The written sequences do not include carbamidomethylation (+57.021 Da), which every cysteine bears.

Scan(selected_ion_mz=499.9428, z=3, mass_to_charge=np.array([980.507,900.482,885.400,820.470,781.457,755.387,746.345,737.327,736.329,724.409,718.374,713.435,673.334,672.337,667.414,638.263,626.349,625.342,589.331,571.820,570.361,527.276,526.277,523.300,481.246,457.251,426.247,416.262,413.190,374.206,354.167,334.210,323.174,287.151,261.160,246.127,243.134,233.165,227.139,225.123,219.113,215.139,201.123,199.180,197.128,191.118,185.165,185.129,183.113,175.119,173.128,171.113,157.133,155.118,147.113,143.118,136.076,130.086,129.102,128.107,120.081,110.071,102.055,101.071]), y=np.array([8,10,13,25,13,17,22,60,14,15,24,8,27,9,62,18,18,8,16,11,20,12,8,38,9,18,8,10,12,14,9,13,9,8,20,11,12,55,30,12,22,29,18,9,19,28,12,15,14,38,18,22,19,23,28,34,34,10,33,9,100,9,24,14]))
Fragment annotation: 175.119 -> y1 +R | 426.247 -> y4 +PGP | 523.300 -> y5 +P | 820.470 -> y8 +PTV | 571.820 -> y11++ +PPQ | 171.113 -> b2 +VA | 143.118 -> a2 | 101.071 -> immonium Q
Peptide matches:
- VAGQPPQPTVPPGPR [0.90]
Modified residues: none
Elemental formula: C67H108N20O19
Monoisotopic mass: 1496.8100 Da
Bonds covered: 6 of 14
Observed mass: 1496.807 Da

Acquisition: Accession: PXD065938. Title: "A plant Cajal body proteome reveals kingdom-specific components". Sample origin: Nicotiana benthamiana. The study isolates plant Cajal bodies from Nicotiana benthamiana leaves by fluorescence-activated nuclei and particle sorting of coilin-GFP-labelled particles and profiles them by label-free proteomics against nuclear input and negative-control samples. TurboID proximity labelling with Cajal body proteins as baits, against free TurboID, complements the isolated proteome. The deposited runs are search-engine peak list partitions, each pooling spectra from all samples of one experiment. Formaldehyde-fixed leaves; FANS then FAPS of CoilinA-GFP particles, ultracentrifugation; or TurboID biotin labelling with streptavidin enrichment. SDS-PAGE in-gel digestion, C18 StageTips; nanoLC-MS/MS on Exploris 480 (top20 HCD) or Q Exactive HF (top7). The digestion used trypsin. Fragments with a clear isotope pattern were recalculated as singly charged ions.